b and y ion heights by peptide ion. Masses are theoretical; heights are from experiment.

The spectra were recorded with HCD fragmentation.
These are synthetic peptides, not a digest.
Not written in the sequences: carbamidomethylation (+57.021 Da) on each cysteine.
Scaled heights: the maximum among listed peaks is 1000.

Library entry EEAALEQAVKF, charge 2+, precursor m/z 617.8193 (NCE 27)
721.388, 1000 y6
294.181, 980 y2
834.472, 930 y7
976.546, 796 y9
905.509, 546 y8
259.092, 427 b2
592.345, 327 y5
330.130, 222 b3
464.287, 215 y4
166.086, 197 y1
393.250, 173 y3
401.167, 144 b4
842.389, 135 b8
941.457, 120 b9
514.251, 77 b5
417.740, 69 y7^2
643.293, 46 b6
488.777, 43 y9^2
453.258, 41 y8^2
771.352, 33 b7
1105.589, 32 y10
1069.552, 15 b10
553.298, 14 y10^2
361.198, 8 y6^2

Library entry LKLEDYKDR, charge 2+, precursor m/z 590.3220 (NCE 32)
938.458, 1000 y7
533.780, 403 y8^2
825.374, 401 y6
581.304, 253 y4
242.186, 213 b2
696.331, 209 y5
175.119, 166 y1
469.733, 135 y7^2
355.270, 74 b3
418.241, 30 y3
599.340, 29 b5
290.146, 25 y2
1005.525, 21 b8
484.313, 18 b4
413.190, 16 y6^2
348.669, 13 y5^2

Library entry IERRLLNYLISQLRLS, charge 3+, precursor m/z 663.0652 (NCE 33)
703.410, 1000 y6
816.494, 942 y7
750.438, 524 b12^2
929.578, 369 y8
219.134, 325 y2
488.319, 278 y4
529.809, 262 b8^2
686.409, 231 b11^2
642.893, 222 b10^2
616.378, 218 y5
106.050, 214 y1
586.351, 176 b9^2
278.172, 163 b4^2
375.235, 137 y3

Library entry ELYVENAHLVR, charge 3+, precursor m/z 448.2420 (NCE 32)
469.264, 1000 y8^2
419.730, 917 y7^2
838.453, 877 y7
709.410, 669 y6
524.330, 628 y4
387.271, 577 y3
595.367, 398 y5
355.209, 391 y6^2
262.669, 339 y4^2
175.119, 315 y1
274.187, 285 y2
550.796, 205 y9^2
298.187, 174 y5^2
243.134, 136 b2
937.521, 109 y8
607.338, 8 y10^2
1100.585, 4 y9

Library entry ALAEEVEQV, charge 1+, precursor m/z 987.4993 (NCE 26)
613.319, 1000 b6
514.251, 701 b5
742.362, 607 b7
870.420, 489 b8
385.208, 228 b4
246.145, 167 y2
474.256, 131 y4
375.187, 130 y3
256.166, 83 b3
803.378, 79 y7
732.341, 78 y6

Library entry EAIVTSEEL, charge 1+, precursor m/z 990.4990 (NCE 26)
314.171, 1000 b3
578.267, 913 y5
413.239, 683 b4
859.404, 677 b8
514.287, 672 b5
730.362, 465 b7
677.335, 420 y6
201.087, 240 b2
601.319, 220 b6
477.219, 156 y4
390.187, 140 y3
261.145, 127 y2
790.419, 121 y7

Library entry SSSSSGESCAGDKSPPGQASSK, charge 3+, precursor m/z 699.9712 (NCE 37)
771.400, 1000 y8
175.071, 513 b2
875.389, 389 y18^2
674.347, 349 y7
858.432, 290 y9
321.177, 241 y3
918.905, 211 y19^2
831.873, 203 y17^2
962.421, 196 y20^2
234.145, 167 y2
803.362, 155 y16^2
738.841, 153 y15^2
392.214, 152 y4
615.310, 147 y13^2

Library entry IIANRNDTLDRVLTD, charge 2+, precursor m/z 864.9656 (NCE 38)
603.346, 1000 y5
797.426, 965 b7
1126.585, 848 b10
932.505, 770 y8
641.847, 710 b11^2
227.175, 668 b2
235.092, 386 y2
798.447, 353 b14^2
1161.575, 289 y10
898.474, 224 b8
747.923, 221 b13^2
1047.532, 178 y9
1011.558, 169 b9
568.357, 160 b5
831.457, 126 y7
298.213, 123 b3
691.381, 111 b12^2
718.373, 110 y6
751.882, 100 y13^2
682.399, 84 b6
659.341, 78 y11^2
716.363, 71 y12^2
563.796, 52 b10^2
808.424, 39 y14^2
134.045, 38 y1
348.177, 36 y3
449.741, 35 b8^2
412.255, 32 b4

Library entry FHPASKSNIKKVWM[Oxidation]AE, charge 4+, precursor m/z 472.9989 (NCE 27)
285.135, 1000 b2
535.620, 491 y14^3
148.060, 258 y1
581.307, 177 y15^3
581.312, 177 b15^3
219.098, 86 y2
508.621, 68 b13^3
754.401, 49 y13^2
611.318, 43 y10^2
718.882, 41 y12^2
557.633, 21 b14^3
446.594, 8 b12^3
366.133, 7 y3

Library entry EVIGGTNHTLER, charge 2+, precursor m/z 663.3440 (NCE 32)
984.486, 1000 y9
549.289, 843 y10^2
492.746, 485 y9^2
229.118, 441 b2
1097.570, 425 y10
927.464, 228 y8
655.352, 165 y5
518.293, 164 y4
769.395, 136 y6
175.119, 122 y1
464.236, 119 y8^2
870.443, 96 y7
417.246, 74 y3
598.823, 70 y11^2
304.162, 55 y2
385.201, 32 y6^2
909.442, 30 b9
435.725, 26 y7^2
342.202, 25 b3
455.225, 25 b9^2
808.395, 23 b8
1151.569, 21 b11
399.224, 11 b4
1022.527, 10 b10
456.245, 5 b5
557.293, 4 b6